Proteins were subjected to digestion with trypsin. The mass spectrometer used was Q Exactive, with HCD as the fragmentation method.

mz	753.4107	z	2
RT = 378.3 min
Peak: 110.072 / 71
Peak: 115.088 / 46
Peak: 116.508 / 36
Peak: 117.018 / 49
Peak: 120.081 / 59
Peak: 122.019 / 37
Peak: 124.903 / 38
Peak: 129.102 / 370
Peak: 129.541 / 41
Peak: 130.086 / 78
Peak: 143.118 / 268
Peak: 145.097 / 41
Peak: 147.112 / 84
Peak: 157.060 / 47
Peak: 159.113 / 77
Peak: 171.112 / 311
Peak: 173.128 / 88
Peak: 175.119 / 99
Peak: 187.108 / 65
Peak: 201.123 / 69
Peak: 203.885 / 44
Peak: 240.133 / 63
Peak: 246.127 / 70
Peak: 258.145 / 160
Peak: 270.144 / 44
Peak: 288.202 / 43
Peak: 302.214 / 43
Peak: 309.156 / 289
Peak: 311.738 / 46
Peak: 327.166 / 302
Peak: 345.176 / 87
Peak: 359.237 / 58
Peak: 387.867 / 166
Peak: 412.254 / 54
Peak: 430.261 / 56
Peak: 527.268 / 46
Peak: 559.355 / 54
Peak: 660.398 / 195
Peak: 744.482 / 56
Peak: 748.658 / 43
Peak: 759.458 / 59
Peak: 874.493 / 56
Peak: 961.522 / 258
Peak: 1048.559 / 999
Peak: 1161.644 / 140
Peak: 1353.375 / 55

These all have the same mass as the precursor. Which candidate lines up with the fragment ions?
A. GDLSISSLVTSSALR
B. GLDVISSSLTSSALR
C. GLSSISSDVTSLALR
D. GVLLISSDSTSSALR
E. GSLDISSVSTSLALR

C, namely GLSSISSDVTSLALR. Matched b and y fragment ions: 3 for A, 4 for B, 13 for C, 3 for D and 6 for E.

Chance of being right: 99%
Assignments:
143.118  a2
171.112  b2
173.128  internal LS-CO
175.119  y1
201.123  internal LS
240.133  b3-H2O
258.145  b3
288.202  y2
327.166  b4-H2O
345.176  b4
359.237  y3
559.355  y5
660.398  y6
759.458  y7
874.493  y8
961.522  y9
1048.559  y10
1161.644  y11